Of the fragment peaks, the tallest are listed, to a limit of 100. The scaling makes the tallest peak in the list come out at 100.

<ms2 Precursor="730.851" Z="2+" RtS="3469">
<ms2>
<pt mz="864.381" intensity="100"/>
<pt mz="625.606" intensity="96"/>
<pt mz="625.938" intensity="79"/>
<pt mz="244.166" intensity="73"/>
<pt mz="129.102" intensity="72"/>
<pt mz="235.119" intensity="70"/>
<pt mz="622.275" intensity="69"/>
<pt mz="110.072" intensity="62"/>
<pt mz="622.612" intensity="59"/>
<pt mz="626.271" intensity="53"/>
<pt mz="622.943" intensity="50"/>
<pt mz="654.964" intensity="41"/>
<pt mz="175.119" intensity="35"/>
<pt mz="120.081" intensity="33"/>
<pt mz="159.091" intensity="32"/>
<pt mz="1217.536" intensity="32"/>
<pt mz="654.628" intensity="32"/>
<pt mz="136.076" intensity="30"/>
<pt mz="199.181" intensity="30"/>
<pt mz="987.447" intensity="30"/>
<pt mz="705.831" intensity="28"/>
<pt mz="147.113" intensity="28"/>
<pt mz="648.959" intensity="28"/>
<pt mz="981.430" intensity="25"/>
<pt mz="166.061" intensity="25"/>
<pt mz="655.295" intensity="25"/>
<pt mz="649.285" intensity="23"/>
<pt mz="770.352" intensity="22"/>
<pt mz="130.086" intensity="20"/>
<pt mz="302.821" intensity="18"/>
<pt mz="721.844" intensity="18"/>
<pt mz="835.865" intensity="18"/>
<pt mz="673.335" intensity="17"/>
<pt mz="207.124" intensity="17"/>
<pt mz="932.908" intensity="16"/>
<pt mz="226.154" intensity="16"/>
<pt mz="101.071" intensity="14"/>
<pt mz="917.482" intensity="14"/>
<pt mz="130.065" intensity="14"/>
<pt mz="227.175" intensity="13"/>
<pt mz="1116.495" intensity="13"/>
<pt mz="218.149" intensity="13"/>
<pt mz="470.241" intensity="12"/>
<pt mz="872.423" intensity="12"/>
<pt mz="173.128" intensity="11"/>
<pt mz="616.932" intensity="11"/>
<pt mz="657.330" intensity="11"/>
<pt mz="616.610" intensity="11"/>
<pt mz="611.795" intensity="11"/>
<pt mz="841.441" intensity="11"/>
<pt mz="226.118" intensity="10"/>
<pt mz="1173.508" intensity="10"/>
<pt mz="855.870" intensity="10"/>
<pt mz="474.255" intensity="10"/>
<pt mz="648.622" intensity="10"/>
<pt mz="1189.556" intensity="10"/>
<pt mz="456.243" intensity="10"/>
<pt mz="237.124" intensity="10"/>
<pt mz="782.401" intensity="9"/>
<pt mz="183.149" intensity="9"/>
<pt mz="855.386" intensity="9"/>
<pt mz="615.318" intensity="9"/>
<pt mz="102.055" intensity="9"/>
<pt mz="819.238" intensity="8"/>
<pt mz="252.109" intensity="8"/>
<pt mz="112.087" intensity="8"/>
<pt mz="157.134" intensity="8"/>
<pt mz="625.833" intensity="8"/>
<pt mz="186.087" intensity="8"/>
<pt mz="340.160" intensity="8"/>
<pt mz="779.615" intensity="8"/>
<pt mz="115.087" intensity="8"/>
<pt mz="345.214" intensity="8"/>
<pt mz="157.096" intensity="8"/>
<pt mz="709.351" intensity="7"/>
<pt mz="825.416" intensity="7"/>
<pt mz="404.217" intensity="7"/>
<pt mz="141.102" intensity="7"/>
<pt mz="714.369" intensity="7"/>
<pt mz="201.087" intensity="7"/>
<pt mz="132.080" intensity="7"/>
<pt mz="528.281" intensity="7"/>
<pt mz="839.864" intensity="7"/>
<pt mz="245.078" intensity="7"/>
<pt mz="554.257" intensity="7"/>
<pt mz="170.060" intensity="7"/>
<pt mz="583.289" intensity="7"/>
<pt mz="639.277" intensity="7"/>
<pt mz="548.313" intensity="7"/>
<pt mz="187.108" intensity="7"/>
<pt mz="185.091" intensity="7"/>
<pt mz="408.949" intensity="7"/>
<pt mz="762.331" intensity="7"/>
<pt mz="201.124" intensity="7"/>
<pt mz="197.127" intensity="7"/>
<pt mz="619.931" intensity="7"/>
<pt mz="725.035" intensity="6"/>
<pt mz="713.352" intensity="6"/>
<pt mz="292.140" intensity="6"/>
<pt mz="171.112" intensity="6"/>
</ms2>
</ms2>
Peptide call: DSWDRLVDETPK (confidence 0.98)
Modifications: none
Chemical formula: C63H97N17O23
Calculated mass: 1459.6943 Da
Bonds covered: 6 of 11
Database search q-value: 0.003
From protein: General transcription factor II-I repeat domain-containing protein 1 (Gtf2ird1, Q9JI57)
Residues: 658-669
Organism: Mus musculus
Measured neutral mass: 1459.687 Da
Fragment matches:
102.055	imm E
112.087	imm R-NH3
129.102	y1-H2O
130.086	y1-NH3
147.113	y1
159.091	imm W
226.154	y2-H2O
244.166	y2
345.214	y3
456.243	y4-H2O
474.255	y4
528.281	y9-NH3++
649.285	b11-NH3++
673.335	y11++
721.844	prec-H2O++
855.386	b7-NH3
872.423	b7
987.447	b8
1116.495	b9
1217.536	b10

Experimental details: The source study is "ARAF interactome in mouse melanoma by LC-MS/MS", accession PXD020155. Taxonomy: Mus musculus. Conditions of this sample: strain: NRAS-mutated mouse melanoma cells; material: cultured melanoma cells; medium: HAM F-12 with 10% fetal bovine serum; extract: anti-ARAF immunoprecipitation, on-bead tryptic digest. Protein cleavage by trypsin. Spectra were acquired by HCD fragmentation; the instrument was Q Exactive HF-X.